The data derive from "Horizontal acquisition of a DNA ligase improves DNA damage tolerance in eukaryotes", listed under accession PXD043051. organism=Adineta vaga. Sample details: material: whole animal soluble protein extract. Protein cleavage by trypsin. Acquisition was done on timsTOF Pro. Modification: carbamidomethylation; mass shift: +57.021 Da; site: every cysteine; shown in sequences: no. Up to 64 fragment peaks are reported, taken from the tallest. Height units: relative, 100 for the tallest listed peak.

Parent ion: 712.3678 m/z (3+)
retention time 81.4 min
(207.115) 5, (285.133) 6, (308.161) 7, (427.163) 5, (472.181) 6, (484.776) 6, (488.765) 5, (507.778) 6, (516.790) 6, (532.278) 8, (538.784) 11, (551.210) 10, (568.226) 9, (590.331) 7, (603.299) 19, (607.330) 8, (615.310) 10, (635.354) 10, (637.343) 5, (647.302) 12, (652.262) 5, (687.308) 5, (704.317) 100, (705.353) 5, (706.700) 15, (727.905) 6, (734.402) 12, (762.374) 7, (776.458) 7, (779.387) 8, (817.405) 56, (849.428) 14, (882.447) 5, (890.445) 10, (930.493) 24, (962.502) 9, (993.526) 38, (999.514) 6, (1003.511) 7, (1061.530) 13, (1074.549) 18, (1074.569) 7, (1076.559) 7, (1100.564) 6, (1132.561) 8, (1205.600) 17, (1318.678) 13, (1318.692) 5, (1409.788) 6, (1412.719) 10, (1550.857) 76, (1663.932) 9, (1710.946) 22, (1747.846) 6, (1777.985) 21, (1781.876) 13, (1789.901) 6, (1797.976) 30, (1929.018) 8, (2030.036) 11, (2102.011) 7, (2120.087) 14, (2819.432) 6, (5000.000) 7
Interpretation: KDVSGQFQIAMLLGDVEER
Confidence: 99%
Modified residues: none
Elemental formula: C92H151N25O31S
Calculated monoisotopic mass: 2134.0729 Da
Precursor mass error: +4.1 ppm
Intensity explained: 41%
Bond coverage: 10 of 18
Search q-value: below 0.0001
Precursor neutral mass: 2134.082 Da
Stretches of unproven order: K1-Q6, V16-R19
Interpreted peaks:
y6: 704.317
y7: 817.405
y8: 930.493
b11²⁺: 603.299
b10: 1074.549
b11: 1205.600
parent-NH3³⁺: 706.700
y9: 1061.530
b12: 1318.678
y5: 647.302
b8: 890.445
b6: 615.310
y10: 1132.561
y4: 532.278
b6²⁺: 308.161
b9: 1003.511
b7: 762.374